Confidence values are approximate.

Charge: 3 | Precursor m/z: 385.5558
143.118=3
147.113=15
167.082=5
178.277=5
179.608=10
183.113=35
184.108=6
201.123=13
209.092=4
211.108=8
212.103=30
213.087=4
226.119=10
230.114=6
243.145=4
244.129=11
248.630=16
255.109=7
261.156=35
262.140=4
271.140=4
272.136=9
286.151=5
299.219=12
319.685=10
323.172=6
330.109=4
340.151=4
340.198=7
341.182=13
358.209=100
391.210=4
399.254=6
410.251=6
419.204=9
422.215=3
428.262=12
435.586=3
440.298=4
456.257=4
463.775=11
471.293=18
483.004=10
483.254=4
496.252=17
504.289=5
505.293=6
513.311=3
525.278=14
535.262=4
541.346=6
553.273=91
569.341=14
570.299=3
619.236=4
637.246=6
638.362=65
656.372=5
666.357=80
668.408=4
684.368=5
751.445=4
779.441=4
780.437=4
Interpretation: EVERGIIPNK
ID confidence: near certain, 99%
Modifications: none
Chemical formula: C50H87N15O16
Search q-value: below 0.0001
Neutral mass: 1153.646 Da
Residues whose order the peaks leave open: R4-I6
Peak labels: y(1) 147.113, y(3)++ 179.608, int(PN-CO) 184.108, a(2) 201.123, b(2)-H2O 211.108, int(PN) 212.103, y(2)-H2O 243.145, y(2)-NH3 244.129, b(4)-H2O++ 248.630, y(2) 261.156, int(ER) 286.151, b(3)-H2O 340.151, y(3)-H2O 340.198, y(3)-NH3 341.182, y(3) 358.209, y(7)++ 399.254, int(RGII) 440.298, int(ERGI) 456.257, y(8)++ 463.775, y(4) 471.293, b(4)-H2O 496.252, y(9)++ 513.311, b(5)-H2O 553.273, a(6) 656.372, b(6)-H2O 666.357, b(6) 684.368, b(7)-H2O 779.441

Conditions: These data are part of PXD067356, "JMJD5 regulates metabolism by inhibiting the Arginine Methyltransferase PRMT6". Species in the dataset: Homo sapiens and Mus musculus. The sample: genotype: JMJD5 catalytically dead mutant. The protein sample was treated with trypsin for digestion. Fragmentation was carried out by HCD, with Orbitrap Fusion Lumos as the instrument.